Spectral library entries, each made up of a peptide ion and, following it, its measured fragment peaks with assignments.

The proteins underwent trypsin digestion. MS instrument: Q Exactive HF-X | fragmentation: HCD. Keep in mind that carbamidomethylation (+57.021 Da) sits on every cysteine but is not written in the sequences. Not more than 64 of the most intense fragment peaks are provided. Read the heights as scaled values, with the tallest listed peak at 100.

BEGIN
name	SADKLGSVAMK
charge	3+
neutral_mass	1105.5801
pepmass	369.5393
'101.073': 8.1
'104.055': 5.4 (M immonium)
'115.089': 6.0
'119.051': 5.2
'120.083': 6.4
'129.104': 66.7 (y1-H2O)
'130.088': 19.9 (y1-NH3)
'131.083': 54.6 (a2)
'136.078': 100.0
'140.109': 4.9
'147.115': 34.5 (y1)
'157.136': 10.4
'159.079': 18.9 (b2)
'169.099': 6.4
'175.122': 12.4
'183.152': 7.9
'185.131': 6.3
'186.126': 17.2
'209.096': 5.0
'218.640': 9.2
'226.122': 15.7 (int. GSV-H2O)
'227.647': 4.6
'228.147': 5.7
'230.970': 7.8
'240.137': 9.9
'242.153': 5.2
'244.131': 9.8 (int. GSV)
'249.162': 7.6
'257.164': 7.4
'258.147': 13.5 (b5++)
'275.176': 7.0
'278.157': 13.0 (y2)
'286.155': 6.6
'300.942': 9.0
'312.184': 5.2
'313.193': 5.7
'315.171': 5.4 (int. ADK)
'327.083': 7.3
'332.887': 6.8
'339.206': 5.1
'347.173': 5.5
'349.195': 17.2 (y3)
'350.899': 5.9
'388.261': 9.2
'416.734': 14.3
'417.257': 8.0 (y8++)
'419.215': 5.2
'433.212': 4.8
'454.282': 8.2
'459.299': 15.0
'464.267': 8.9
'470.302': 5.6
'474.769': 10.6 (y9++)
'482.279': 19.4
'510.288': 6.3 (y10++)
'526.318': 24.5
'552.258': 4.9
'553.261': 5.1
'561.309': 8.1
'592.323': 26.3 (y6)
'623.376': 4.8
'624.296': 5.7
'646.348': 5.0
'705.409': 22.2 (y7)
END
Estimated probability: 99%